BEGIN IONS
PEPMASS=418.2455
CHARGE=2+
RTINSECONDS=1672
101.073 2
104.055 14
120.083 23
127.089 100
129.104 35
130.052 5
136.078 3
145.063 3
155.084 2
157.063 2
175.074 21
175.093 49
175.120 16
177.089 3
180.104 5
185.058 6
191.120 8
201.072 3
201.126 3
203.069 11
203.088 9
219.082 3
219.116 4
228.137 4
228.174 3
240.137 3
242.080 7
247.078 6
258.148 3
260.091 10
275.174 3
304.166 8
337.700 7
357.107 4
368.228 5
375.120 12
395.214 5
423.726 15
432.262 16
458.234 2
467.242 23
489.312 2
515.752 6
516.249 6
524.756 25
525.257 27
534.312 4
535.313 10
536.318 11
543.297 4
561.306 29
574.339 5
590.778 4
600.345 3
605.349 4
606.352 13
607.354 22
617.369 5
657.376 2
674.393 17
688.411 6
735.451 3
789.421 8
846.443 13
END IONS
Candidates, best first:
1) FAQTIQK [0.90]
Modifications: none | Molecular formula: C38H62N10O11 | Monoisotopic mass: 834.4600 Da | Intensity explained: 18% | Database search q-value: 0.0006 | Measured neutral mass: 834.476 Da
Peaks accounted for:
ion	m/z
y2 +QK	275.17
y4 +TI	489.31
y5 +Q	617.37
y6 +A	688.41
b2 +FA	219.12
b5 +QTI	561.31
y1-H2O	129.10
y2-NH3	258.15
y5-NH3	600.35
b5-H2O	543.30
a2	191.12
imm Q	101.07
imm F	120.08
Likely also present: AMDSGDIEKER (3+), giving y1 175.12, b2 203.09, y2 304.17, y3 432.26, y5 674.39, y6 789.42, y7 846.44

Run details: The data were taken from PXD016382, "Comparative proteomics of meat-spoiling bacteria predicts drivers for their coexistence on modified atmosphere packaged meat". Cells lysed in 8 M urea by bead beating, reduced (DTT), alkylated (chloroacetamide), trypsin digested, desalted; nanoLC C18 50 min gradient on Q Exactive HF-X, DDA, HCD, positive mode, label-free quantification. Recorded for this sample: material: bacterial cells; medium: meat simulation medium; time: exponential growth phase. enzyme=trypsin. Instrument: Q Exactive HF-X, HCD.